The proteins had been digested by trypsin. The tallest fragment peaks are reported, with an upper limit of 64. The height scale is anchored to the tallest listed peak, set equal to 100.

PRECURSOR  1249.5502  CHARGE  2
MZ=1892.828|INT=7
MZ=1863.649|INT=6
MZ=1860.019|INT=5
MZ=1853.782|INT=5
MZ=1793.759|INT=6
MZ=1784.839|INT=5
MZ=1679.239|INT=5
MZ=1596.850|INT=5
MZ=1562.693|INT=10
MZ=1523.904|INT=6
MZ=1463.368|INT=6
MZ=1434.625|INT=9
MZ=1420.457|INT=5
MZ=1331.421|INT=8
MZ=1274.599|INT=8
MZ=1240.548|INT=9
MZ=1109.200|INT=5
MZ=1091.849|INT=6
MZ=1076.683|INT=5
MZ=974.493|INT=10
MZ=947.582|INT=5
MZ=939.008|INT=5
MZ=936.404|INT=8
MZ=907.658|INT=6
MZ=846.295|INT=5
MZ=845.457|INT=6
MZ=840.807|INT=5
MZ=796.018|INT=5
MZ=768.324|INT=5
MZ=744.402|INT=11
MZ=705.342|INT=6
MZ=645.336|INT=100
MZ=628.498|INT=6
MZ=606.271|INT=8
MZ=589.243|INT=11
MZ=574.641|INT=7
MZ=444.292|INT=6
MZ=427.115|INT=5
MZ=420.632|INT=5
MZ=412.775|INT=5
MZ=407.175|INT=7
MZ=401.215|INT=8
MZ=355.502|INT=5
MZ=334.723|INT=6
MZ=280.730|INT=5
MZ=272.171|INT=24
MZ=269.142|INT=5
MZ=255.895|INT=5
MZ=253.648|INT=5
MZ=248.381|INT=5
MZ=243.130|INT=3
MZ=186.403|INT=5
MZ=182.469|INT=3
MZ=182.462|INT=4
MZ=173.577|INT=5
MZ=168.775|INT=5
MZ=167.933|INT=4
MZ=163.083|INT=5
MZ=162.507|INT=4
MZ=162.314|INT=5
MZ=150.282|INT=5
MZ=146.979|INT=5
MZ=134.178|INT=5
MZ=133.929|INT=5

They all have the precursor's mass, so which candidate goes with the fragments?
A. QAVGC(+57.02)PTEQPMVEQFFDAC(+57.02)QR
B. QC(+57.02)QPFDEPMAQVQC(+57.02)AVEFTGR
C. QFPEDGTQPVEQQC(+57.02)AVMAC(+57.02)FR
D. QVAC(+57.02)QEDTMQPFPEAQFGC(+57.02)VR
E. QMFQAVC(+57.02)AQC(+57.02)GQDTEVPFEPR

(E)
Matching the b and y ions to the spectrum gives 0 for A, 0 for B, 0 for C, 0 for D and 15 for E.

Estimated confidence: 0.98
Explained peaks: y(2) at 272.17, y(3) at 401.22, b(3) at 407.18, b(5)-NH3 at 589.24, b(5) at 606.27, y(5) at 645.34, b(6) at 705.34, y(6) at 744.40, b(8) at 936.40, y(8) at 974.49, precursor-H2O²⁺ at 1240.55, y(11) at 1274.60, y(12) at 1434.63, y(13) at 1562.69, y(15) at 1793.76, b(16) at 1853.78, y(16) at 1892.83